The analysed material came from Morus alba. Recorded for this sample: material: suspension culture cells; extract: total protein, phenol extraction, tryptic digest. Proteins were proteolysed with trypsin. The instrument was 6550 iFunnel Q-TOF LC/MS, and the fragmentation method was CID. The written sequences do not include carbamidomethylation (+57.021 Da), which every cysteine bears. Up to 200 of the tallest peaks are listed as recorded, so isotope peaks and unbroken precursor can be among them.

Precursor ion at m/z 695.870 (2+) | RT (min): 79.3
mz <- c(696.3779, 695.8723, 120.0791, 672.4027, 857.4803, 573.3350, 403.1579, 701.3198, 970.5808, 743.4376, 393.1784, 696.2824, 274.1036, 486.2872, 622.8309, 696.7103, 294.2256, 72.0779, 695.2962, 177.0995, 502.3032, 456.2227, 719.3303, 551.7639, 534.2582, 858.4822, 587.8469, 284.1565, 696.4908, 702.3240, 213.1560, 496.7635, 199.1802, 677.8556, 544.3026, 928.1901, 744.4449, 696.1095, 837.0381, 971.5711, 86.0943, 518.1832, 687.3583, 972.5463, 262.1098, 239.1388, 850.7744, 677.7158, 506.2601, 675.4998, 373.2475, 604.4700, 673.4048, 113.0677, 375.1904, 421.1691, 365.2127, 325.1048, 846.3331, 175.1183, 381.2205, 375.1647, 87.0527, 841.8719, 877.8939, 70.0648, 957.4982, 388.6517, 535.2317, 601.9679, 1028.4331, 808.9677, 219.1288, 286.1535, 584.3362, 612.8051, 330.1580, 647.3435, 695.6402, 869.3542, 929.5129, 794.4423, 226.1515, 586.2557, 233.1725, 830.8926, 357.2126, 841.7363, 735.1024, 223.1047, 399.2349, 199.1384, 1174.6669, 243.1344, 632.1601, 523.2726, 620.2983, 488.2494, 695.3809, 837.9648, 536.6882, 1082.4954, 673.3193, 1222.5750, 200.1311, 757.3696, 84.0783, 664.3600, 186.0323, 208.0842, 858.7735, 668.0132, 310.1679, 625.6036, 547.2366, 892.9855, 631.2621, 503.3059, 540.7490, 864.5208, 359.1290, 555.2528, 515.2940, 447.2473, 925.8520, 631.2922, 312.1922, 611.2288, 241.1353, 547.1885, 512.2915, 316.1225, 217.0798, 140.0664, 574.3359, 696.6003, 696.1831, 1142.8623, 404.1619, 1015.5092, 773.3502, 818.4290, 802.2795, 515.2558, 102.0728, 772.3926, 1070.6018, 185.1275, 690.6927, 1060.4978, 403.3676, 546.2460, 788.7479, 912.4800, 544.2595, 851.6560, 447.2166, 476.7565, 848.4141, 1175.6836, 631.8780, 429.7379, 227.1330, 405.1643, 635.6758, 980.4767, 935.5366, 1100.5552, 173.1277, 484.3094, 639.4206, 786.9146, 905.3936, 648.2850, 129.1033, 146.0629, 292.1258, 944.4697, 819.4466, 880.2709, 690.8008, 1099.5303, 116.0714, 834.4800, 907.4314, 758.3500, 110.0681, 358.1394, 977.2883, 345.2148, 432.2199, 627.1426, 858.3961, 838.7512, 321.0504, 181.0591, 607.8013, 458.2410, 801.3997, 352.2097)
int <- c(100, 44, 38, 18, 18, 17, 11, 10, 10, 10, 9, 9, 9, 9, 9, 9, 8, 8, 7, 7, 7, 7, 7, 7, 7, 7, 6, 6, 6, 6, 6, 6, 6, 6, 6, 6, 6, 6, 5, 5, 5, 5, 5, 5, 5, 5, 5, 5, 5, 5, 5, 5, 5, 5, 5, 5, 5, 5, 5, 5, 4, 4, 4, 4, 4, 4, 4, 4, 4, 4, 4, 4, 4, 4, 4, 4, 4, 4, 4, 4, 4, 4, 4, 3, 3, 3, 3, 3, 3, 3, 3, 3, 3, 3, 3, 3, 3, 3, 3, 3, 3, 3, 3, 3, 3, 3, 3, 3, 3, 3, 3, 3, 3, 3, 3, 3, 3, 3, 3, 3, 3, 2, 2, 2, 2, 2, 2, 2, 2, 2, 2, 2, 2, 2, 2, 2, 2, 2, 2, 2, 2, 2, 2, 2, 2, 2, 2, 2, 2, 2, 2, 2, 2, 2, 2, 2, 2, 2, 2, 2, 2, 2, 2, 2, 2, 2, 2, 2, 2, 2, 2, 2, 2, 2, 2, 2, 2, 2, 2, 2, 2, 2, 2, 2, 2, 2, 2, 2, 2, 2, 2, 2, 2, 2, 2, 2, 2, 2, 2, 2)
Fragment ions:
precursor 2+: 695.87
Imm-F: 120.08
y6: 672.40
y8: 857.48
y5: 573.34
b4-H2O: 403.16
b7-H2O: 701.32
y9: 970.58
y7: 743.44
a4: 393.18
b3: 274.10
y12-NH3 2+: 622.83
Imm-V: 72.08
y4: 502.30
b7: 719.33
b5: 534.26
y8 M+1: 858.48
b7-H2O M+1: 702.32
y7 M+1: 744.44
Imm-L/I: 86.09
precursor-NH3 2+: 687.36
a5: 506.26
y6 M+1: 673.40
b4: 421.17
y1: 175.12
y11: 1174.67
b6-NH3: 631.26
y4 M+1: 503.31
b2: 217.08
y5 M+1: 574.34
b4-H2O M+1: 404.16
b6: 648.29
b11-H2O: 1099.53
Shortlist:
  ESGFLNAVAEVVR	very high
Molecular formula: C61H99N17O20 | Calculated mass: 1389.7252 Da | Bonds covered: 9 of 12 | From protein: Glutamate--cysteine ligase, chloroplastic (L484_024282, W9QH55) | Order taken from the database: E1-S2, E10-V12